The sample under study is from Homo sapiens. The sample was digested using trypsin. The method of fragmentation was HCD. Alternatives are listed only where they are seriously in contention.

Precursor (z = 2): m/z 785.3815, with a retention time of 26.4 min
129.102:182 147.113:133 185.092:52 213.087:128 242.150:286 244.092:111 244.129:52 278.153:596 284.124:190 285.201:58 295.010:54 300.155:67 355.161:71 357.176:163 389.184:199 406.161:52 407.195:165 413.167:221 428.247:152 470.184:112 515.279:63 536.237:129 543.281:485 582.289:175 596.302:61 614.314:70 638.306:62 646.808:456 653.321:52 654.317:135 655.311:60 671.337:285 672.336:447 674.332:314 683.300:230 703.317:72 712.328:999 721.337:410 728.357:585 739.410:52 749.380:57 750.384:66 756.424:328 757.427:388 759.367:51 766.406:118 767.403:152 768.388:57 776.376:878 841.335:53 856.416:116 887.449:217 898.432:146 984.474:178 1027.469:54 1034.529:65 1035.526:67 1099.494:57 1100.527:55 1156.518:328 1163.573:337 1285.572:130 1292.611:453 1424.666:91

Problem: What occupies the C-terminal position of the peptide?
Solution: Lysine, i.e. K.

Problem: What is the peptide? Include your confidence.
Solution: RKEEESKFEEMK
Conf.: 0.99

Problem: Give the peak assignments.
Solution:
712.328,b11++
776.376,parent-H2O++
278.153,y2
543.281,b4
646.808,b10++
1292.611,b10
672.336,b5
1163.573,b9
1156.518,y9
683.300,y5
887.449,b7
389.184,y3-H2O
129.102,y1-H2O
582.289,b9++
407.195,y3
898.432,y7
654.317,b5-H2O
147.113,y1
1285.572,y10
536.237,y4
703.317,b11-H2O++
1035.526,b8 13C
1034.529,b8
638.306,b10-NH3++
655.311,b5-NH3
285.201,b2
1027.469,y8
406.161,int FEE
759.367,b6

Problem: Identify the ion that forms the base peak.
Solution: That peak, m/z 712.328, is b11++: the first 11 residues (RKEEESKFEEM), charge 2+.

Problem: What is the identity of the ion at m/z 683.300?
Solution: The m/z 683.300 peak is y5, meaning the last 5 residues (FEEMK), charge 1+.

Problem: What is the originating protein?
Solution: Nucleobindin-2 (NUCB2, P80303), residues 200 to 211.

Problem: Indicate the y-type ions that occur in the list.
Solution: y1, y2, y3, y4, y5, y7, y8, y9 and y10.